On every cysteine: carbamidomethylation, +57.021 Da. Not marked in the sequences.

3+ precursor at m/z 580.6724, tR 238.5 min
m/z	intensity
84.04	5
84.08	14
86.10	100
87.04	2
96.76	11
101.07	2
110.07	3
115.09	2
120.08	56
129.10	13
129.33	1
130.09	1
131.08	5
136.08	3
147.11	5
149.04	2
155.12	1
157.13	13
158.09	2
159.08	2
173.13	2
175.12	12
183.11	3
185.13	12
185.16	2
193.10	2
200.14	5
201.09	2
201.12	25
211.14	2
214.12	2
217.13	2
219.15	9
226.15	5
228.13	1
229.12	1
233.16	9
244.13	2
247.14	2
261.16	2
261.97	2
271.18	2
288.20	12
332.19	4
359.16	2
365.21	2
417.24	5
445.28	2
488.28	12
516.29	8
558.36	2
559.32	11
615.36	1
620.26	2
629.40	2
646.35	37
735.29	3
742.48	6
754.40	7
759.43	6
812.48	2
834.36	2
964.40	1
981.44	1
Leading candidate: ALESPKQPFLAILGGAK
Estimated confidence: almost certain, 99%
Modified residues: none
Elemental formula: C81H134N20O22
Monoisotopic mass: 1738.9982 Da
Precursor mass error: -1.6 ppm
Bonds covered: 8 of 16
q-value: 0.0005
Observed mass: 1738.995 Da
Annotated peaks:
immonium L/I 86.10
immonium F 120.08
y2-17 201.12
immonium K-17 84.08
a2 157.13
y1-18 129.10
b2 185.13
int FL-28 233.16
b7 754.40
y8 742.48
y1 147.11
int PK 226.15
immonium E-18 84.04
y2-18 200.14
y4 332.19
y7 629.40
immonium Q 101.07
int FL 261.16
y6 558.36
y5 445.28
int LGG 228.13
y1-17 130.09

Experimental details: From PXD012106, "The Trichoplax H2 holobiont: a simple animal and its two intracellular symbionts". Source species: Trichoplax sp. H2. Proteolysis was carried out with trypsin. Recorded with HCD fragmentation (instrument: Q Exactive).